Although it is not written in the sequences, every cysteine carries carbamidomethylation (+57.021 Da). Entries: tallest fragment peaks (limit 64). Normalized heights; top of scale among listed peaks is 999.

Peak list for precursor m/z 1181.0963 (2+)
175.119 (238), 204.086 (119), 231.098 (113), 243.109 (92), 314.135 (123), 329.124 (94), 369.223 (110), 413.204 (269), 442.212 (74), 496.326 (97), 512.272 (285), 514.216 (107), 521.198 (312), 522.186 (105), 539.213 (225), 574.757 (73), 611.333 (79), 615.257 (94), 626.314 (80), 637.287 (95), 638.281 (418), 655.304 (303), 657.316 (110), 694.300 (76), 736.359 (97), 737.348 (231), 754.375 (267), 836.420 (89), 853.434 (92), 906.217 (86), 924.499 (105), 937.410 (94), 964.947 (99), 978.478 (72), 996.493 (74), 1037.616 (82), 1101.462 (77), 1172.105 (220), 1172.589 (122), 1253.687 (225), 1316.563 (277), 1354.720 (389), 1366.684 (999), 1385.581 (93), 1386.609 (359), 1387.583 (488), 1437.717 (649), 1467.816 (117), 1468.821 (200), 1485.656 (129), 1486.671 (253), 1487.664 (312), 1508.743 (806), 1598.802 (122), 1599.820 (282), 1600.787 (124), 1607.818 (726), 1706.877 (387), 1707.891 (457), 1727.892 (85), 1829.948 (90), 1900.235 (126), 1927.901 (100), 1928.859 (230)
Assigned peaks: y1 175.119 | y3 369.223 | y5 657.316 | y12 1366.684 | y13 1437.717 | y14 1508.743 | y15 1607.818 | y16 1706.877 | b2 243.109 | b6 655.304 | b7 754.375 | b8 853.434 | b5-NH3 539.213 | b6-H2O 637.287 | b6-NH3 638.281 | b7-H2O 736.359 | b7-NH3 737.348 | b8-NH3 836.420 | b10-NH3 978.478 | precursor-H2O^2 1172.105 | precursor-NH3^2 1172.589 | PTD internal 314.135 | PTDV internal 413.204 | PTDVV internal 512.272 | y16 M+1 1707.891
What it could be:
* QNPTDVVVAAGEPAILECQPPR: 90%
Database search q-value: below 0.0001
Precursor neutral mass: 2360.178 Da

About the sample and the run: Species in the dataset: Homo sapiens and Mus musculus. Experimental condition: strain: hiPSC-derived induced neurons; material: induced neurons; time: 3 weeks; extract: postsynaptic density fraction. Digestion protease: trypsin. Data were collected with HCD fragmentation on Q Exactive.